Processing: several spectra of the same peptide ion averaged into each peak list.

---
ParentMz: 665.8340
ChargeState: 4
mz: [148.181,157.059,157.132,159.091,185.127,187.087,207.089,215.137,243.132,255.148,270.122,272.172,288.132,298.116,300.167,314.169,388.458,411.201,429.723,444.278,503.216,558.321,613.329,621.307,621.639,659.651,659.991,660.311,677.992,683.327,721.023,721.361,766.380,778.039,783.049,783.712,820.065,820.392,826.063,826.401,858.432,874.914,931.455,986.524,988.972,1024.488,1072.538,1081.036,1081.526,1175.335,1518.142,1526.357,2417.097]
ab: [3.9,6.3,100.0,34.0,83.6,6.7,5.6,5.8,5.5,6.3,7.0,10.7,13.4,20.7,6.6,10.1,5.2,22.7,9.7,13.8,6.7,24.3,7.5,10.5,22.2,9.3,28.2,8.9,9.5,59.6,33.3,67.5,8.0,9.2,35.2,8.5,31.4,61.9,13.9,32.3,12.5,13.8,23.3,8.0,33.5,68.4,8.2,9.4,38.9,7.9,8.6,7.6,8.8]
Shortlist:
1. ALEWLADIWW(ox)DDK(ox)KHYNPSLK	low
2. ALEWLADIW(ox)WDDK(ox)KHYNPSLK	low
Same sequence; the site is what is uncertain.
Explained peaks (first sequence): a2 at 157.132, imm. W at 159.091, b2 at 185.127, internal LE-28 at 215.137, internal LE at 243.132, internal WL-28 at 272.172, internal WL at 300.167, b3 at 314.169, y7^2 at 429.723, y4 at 444.278, y5 at 558.321, b5 at 613.329, y14^3 at 621.307, y14^3 13C at 621.639, y15^3 at 659.651, y16^3 at 683.327, y17^3 at 721.023, y17^3 13C at 721.361, y18^3 at 783.049, y19^3 at 826.063, y19^3 13C at 826.401, y7 at 858.432, y13^2 at 874.914, y14^2 at 931.455, y8 at 986.524, y15^2 at 988.972, y16^2 at 1024.488, y17^2 at 1081.036

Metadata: MS2 fragmentation method: HCD.